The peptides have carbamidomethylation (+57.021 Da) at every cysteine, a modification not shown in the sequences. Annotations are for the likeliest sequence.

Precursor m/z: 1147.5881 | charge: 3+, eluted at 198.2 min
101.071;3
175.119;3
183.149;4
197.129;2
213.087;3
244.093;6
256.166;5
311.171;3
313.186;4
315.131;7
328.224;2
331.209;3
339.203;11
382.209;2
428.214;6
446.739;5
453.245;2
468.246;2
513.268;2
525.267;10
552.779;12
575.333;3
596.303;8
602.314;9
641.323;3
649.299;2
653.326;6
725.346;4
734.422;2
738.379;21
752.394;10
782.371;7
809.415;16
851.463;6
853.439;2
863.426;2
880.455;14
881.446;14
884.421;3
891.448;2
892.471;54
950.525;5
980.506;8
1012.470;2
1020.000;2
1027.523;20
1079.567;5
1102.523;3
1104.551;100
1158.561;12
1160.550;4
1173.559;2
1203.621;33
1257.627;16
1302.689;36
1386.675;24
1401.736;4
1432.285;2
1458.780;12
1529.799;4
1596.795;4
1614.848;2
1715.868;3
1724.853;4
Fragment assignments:
y1: 175.119
y3: 331.209
y5: 575.333
y8: 892.471
y8^2: 446.739
y10: 1104.551
y10^2: 552.779
y11: 1203.621
y11^2: 602.314
y12: 1302.689
y14: 1458.780
y17: 1715.868
b3: 313.186
b4: 428.214
b5: 525.267
b7: 738.379
b8: 809.415
b9: 880.455
b10: 1027.523
b11: 1158.561
b12: 1257.627
b13: 1386.675
b15: 1596.795
b9-NH3: 863.426
internal-VP: 197.129
internal-DP: 213.087
internal-QD: 244.093
internal-GVV: 256.166
internal-PNV: 311.171
internal-QGE: 315.131
internal-PIQ: 339.203
internal-PNVA: 382.209
internal-PNVAA: 453.245
internal-EPIQ: 468.246
internal-PIQGEA: 596.303
immonium Q: 101.071
ID: ALQDPNVAAFMVEPIQGEAGVVVPDPGYLMGVR as its M+1 isotope (confidence 90%)
Chemical formula: C154H243N39O46S2 | Explained intensity: 81% | Bonds covered: 20 of 32 | Source protein: Ornithine aminotransferase, mitochondrial (OAT, P04181) | Order not fixed by the main ion series: A1-Q3, N6-V7, P14-I15, G17-A19, G20-V21, P24-D25, P26-Y28, L29-M30, G31-V32

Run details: Derived from Homo sapiens. Conditions of this sample: material: cells; strain: 143B.TK- and its rho0 derivative (mixed); method: SILAC labelling, Q Exactive; silac mix: rho0 cells versus parental 143B.TK- cells. Digestion enzyme: trypsin. The method of fragmentation was HCD.